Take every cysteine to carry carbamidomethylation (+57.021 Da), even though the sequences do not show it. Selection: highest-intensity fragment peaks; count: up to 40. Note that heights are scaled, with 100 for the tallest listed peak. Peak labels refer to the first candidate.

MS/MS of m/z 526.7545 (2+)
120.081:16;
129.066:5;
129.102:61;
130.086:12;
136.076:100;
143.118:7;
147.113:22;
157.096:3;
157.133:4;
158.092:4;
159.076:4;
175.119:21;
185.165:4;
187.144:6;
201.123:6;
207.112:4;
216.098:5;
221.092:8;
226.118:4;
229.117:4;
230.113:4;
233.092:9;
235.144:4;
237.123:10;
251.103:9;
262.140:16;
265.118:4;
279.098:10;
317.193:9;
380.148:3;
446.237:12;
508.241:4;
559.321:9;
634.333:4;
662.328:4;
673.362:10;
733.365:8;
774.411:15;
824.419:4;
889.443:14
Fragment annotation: y1 (175.119) | y3 (317.193) | y4 (446.237) | y5 (559.321) | y6 (673.362) | y7 (774.411) | y8 (889.443) | b2 (279.098) | b3 (380.148) | y1-17 (158.092) | a2 (251.103) | int TN (216.098) | imm. Y (136.076)
Best hit: YDTNLEAAR
Match confidence: 0.99
Explained intensity: 48%
Backbone bonds with an ion: 7 of 8
From protein: ATP-binding cassette sub-family B member 5 (ABCB5, A0A8V0X873)
Residues: 318-326
Protein's organism: Gallus gallus
Neutral mass: 1051.494 Da
Residues whose order the peaks leave open: none

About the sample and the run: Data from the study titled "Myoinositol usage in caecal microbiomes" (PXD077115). Sample organism: Gallus gallus. Sample details: material: enrichment culture cell pellet from caecal digesta; treatment: 13C-labelled myo-inositol, 1 mM; dose: 1 mM; time: 8 hour incubation; medium: anaerobic minimal medium, 39 °C. For digestion, trypsin was used. Instrument: Q Exactive HF, HCD.